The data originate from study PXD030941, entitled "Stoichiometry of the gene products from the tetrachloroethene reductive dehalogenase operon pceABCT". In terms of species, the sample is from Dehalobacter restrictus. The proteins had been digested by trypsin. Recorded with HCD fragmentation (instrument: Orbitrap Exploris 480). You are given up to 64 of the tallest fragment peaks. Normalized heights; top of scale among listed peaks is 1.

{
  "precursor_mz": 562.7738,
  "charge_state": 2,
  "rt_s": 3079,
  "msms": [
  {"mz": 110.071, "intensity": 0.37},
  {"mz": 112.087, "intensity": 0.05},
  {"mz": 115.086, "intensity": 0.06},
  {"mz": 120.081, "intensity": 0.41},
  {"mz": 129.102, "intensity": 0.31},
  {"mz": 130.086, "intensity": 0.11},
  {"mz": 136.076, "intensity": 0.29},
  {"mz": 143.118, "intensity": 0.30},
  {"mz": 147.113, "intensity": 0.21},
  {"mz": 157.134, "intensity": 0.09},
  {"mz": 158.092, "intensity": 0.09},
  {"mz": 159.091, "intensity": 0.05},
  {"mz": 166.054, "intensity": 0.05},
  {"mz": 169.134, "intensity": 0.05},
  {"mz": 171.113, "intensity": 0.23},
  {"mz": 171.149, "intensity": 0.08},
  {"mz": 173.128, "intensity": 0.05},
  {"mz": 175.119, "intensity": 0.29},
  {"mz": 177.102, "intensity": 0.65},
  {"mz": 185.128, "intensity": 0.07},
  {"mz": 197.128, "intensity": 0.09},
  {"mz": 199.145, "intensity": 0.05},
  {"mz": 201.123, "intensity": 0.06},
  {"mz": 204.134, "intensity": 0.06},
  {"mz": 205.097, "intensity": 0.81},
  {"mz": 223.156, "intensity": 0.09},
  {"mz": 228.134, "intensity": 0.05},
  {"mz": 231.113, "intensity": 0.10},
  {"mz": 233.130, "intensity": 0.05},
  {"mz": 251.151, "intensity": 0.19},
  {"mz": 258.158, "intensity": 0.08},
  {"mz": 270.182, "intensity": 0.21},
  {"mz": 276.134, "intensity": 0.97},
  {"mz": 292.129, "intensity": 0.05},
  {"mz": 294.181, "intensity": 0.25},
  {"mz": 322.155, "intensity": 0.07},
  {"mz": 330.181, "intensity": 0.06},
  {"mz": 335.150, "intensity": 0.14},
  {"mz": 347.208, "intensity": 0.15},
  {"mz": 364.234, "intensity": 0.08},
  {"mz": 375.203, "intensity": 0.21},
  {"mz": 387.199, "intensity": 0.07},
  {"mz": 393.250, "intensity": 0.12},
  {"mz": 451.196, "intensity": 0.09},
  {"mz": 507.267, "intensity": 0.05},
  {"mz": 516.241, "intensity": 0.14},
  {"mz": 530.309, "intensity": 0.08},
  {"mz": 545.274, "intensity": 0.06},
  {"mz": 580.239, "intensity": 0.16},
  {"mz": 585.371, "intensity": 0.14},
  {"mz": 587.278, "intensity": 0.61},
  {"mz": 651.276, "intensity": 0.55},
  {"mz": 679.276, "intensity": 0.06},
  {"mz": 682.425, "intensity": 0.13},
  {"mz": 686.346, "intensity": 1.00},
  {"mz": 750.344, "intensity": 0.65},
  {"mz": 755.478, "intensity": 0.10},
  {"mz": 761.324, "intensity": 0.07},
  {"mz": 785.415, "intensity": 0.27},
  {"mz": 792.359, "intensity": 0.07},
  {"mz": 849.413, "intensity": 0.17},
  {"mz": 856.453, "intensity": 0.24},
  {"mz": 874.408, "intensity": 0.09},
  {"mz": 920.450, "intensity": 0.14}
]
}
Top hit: GFAVVAEEM[Oxidation]R (high)
Elemental formula: C48H77N13O16S; Monoisotopic mass: 1123.5332 Da; Explained intensity: 69%; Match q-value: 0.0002; Taxon: Dehalobacter restrictus; Order not shown by the fragments: G1-F2
Annotated peaks:
R-NH3 immonium 112.087
F immonium 120.081
int AV-CO 143.118
y_1-NH3 158.092
int AV 171.113
int VV-CO 171.149
y_1 175.119
a_2 177.102
int VV 199.145
b_2 205.097
y_2-CH4SO 258.158
int AVV 270.182
b_3 276.134
y_2 322.155
a_4 347.208
b_4 375.203
y_3-CH4SO 387.199
y_3 451.196
y_4-CH4SO 516.241
y_4 580.239
y_5-CH4SO 587.278
y_5 651.276
y_6-CH4SO 686.346
y_6 750.344
y_7-CH4SO 785.415
y_7 849.413
y_8-CH4SO 856.453
y_8 920.450